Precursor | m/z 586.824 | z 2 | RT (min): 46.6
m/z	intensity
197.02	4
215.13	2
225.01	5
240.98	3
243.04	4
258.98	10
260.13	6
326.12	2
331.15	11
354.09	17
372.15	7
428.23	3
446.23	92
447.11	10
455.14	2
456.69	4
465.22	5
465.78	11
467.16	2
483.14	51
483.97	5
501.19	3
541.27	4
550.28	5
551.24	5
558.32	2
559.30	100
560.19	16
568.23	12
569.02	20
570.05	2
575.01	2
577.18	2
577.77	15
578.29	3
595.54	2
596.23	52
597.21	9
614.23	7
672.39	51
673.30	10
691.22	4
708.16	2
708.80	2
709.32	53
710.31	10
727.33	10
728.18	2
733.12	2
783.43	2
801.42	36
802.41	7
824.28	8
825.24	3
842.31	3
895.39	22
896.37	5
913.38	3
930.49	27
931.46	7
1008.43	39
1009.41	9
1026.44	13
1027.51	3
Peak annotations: y4 = 559.30; y3 = 446.23; b6-18 = 709.32; b5-18 = 596.23; y7 = 930.49; b3-17 = 354.09; y4 13C = 560.19; prec-18^2 = 577.77; y8-17 = 1026.44; y2 = 331.15; y7^2 = 465.78; b6 = 727.33; y3 13C = 447.11; y5 = 673.30; b7-18 = 824.28; y7 13C = 931.46; b5 = 614.23; b2-18 = 225.01; b2 = 243.04; y4-18 = 541.27; y8-17 13C = 1027.51; y7-17 = 913.38; b7 = 842.31; y3-18 = 428.23; b7-18 13C = 825.24; a2 = 215.13; b6 13C = 728.18
Top hit: ELKENLDRR, good; ELEKNLDRR, speculative
These differ by one swap of neighbours.
Mods: none
Formula: C48H85N17O17
Intensity explained: 58%

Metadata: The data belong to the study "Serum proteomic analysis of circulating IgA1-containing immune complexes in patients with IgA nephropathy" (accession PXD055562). Organism: Homo sapiens. Experimental condition: material: blood serum; extract: polymeric IgA1 fraction. The proteins underwent trypsin digestion. The peptides were measured on LTQ Orbitrap Velos. The fragment scans are low resolution (about ±0.5 m/z).